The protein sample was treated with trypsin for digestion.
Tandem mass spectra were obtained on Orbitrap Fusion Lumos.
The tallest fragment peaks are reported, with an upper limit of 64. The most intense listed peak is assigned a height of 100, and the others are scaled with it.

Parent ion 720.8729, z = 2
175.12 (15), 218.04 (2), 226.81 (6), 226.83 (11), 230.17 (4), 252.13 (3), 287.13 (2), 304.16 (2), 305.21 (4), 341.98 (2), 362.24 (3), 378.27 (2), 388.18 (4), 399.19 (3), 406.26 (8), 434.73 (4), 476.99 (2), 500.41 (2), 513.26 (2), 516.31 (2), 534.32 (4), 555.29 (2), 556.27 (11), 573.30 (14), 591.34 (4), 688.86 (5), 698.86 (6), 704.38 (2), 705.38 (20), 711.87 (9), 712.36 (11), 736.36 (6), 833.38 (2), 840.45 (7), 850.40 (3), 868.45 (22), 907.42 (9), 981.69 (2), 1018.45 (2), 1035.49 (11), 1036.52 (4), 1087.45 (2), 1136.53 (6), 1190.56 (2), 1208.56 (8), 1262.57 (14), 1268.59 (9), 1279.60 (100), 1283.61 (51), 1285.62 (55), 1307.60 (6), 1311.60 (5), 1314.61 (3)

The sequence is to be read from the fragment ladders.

From precursor m/z 720.8729 and charge 2+, the neutral mass comes to 1439.731 Da.

y series read C-terminus first; origin at water plus a proton (19.018):
y1 175.12: +156.10 = R
y2 304.16: +129.04 = E
y? 573.30: +269.14 = a gap, not read here
y? 736.36: +163.06 = Y
y? 850.40: +114.04 = N
y? 907.42: +57.02 = G
y? 1035.49: +128.07 = Q
MH+ - last y ion: 405.25 = T with the terminal +304.21

b ladder (N-terminus first), start = proton (1.007):
b1 406.26: +405.25 = T with the terminal +304.21
b2 534.32: +128.06 = Q
b3 591.34: +57.02 = G
b4 705.38: +114.04 = N
b5 868.45: +163.07 = Y

Combined: (tmtpro)-TQGNY[269.14 Da]ER. These steps give only the mass of each gap.

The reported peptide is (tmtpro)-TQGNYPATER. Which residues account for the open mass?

PAT accounts for the 269.14 gap (calc. 269.138).
Calculated mass 1439.733 Da; observed 1439.731 Da.

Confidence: 99%
Assignments: 868.45: b5, 705.38: b4, 175.12: y1, 573.30: y5, 556.27: y5-NH3, 712.36: prec-NH3 2+, 1035.49: y9, 711.87: prec-H2O 2+, 907.42: y8, 406.26: b1, 840.45: a5, 736.36: y6, 534.32: b2, 388.18: y3-NH3, 591.34: b3, 305.21: cleaved tag, 399.19: internal PATE, 850.40: y7, 378.27: a1, 833.38: y7-NH3, 287.13: y2-NH3, 304.16: y2, 1018.45: y9-NH3, 516.31: b2-H2O